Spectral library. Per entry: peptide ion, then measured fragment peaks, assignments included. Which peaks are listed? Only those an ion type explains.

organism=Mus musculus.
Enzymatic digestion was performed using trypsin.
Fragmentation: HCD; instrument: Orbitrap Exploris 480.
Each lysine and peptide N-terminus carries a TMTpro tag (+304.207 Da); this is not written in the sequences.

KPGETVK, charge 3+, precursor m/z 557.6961
(305.216, 25) intact tag
(369.264, 25) b1(2+)
(451.323, 39) y1
(550.392, 13) y2
(561.349, 11) b5(2+)
(610.883, 8) b6(2+)
(651.440, 16) y3
(709.527, 9) a1
(737.521, 19) b1
(780.485, 6) y4
(837.507, 8) y5
(916.551, 6) y6-H2O
(934.560, 100) y6
Confidence: secure, 99%

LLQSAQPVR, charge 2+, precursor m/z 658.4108
(175.120, 100) y1
(257.163, 17) y2-NH3
(305.216, 42) intact tag
(354.216, 75) y3-NH3
(371.243, 36) y3
(390.306, 28) a1
(418.301, 83) b1
(499.302, 13) y4
(531.386, 46) b2
(570.339, 13) y5
(728.469, 15) b4-H2O
(746.478, 32) b4
(785.432, 47) y7
(817.516, 39) b5
(898.517, 70) y8
(945.576, 59) b6
Confidence: secure, 99%

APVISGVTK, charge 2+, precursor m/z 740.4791
(169.135, 9) internal-PV-CO
(197.130, 12) internal-PV
(305.216, 19) intact tag
(310.214, 5) internal-PVI
(348.258, 34) a1
(376.253, 100) b1
(451.323, 23) y1
(454.268, 5) internal-PVISG
(473.307, 5) b2
(544.380, 12) a3
(552.371, 37) y2
(552.853, 2) y8(2+)
(553.338, 5) internal-PVISGV
(572.377, 29) b3
(651.440, 10) y3
(657.467, 4) a4
(685.461, 27) b4
(708.462, 22) y4
(731.474, 2) precursor-H2O(2+)
(772.493, 11) b5
(795.495, 41) y5
(811.505, 3) b6-H2O
(829.516, 9) b6
(890.568, 3) y6-H2O
(900.589, 6) a7
(908.580, 27) y6
(928.586, 15) b7
(1007.647, 4) y7
(1029.632, 5) b8
(1086.692, 4) y8-H2O
(1104.702, 65) y8
Confidence: secure, 99%